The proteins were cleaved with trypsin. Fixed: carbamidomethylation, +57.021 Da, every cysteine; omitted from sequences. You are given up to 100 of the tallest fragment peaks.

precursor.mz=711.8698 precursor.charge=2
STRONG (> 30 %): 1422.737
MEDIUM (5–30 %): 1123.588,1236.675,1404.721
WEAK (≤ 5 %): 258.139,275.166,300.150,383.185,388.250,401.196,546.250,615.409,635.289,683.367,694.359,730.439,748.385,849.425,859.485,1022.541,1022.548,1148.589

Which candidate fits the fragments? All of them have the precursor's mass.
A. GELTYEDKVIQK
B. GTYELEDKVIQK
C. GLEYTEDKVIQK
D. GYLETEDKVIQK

Result: A, GELTYEDKVIQK.

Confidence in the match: 0.99
Fragment ions: 258.139 [y2-NH3+]; 275.166 [y2+]; 300.150 [b3+]; 383.185 [b4-H2O+]; 388.250 [y3+]; 401.196 [b4+]; 546.250 [b5-H2O+]; 615.409 [y5+]; 683.367 [y11++]; 730.439 [y6+]; 859.485 [y7+]; 1022.548 [y8+]; 1123.588 [y9+]; 1148.589 [b10+]; 1236.675 [y10+]; 1422.737 [precursor+]